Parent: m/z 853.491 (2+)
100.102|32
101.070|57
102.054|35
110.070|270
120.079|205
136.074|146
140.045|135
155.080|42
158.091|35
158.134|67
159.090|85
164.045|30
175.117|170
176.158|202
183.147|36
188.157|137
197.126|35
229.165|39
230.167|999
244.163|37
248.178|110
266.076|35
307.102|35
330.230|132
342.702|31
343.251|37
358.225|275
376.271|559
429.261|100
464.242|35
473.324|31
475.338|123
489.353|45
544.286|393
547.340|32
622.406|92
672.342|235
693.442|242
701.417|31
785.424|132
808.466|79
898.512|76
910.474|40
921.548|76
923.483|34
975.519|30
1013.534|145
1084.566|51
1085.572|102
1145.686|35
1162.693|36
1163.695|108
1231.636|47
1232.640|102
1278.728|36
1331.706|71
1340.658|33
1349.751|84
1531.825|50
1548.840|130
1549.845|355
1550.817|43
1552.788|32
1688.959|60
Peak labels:
* 376.271 = y1
* 475.338 = y2
* 622.406 = y3
* 693.442 = y4
* 808.466 = y5
* 921.548 = y6
* 1162.693 = y8
* 358.225 = b1
* 429.261 = b2
* 544.286 = b3
* 672.342 = b4
* 785.424 = b5
* 898.512 = b6
* 1013.534 = b7
* 1084.566 = b8
* 1231.636 = b9
* 330.230 = a1
* 101.070 = imm(Q)
* 120.079 = imm(F)
* 230.167 = intact tag
Top candidate: (+229.16)-QADQILDAFVK(+229.16), almost certain
Mods: a TMT 6/10/11-plex tag on the N-terminus and a TMT 6/10/11-plex tag on K11
Calculated monoisotopic mass: 1704.9816 Da
Intensity explained: 55%
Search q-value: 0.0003
Neutral mass: 1704.967 Da
Stretches of unproven order: none

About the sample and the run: Species: Nematostella vectensis. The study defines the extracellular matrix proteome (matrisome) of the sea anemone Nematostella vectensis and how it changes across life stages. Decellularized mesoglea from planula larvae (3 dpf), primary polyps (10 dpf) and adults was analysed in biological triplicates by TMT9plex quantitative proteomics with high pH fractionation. The sample: material: decellularized mesoglea (extracellular matrix). The digesting enzyme was trypsin. MS used: Q Exactive.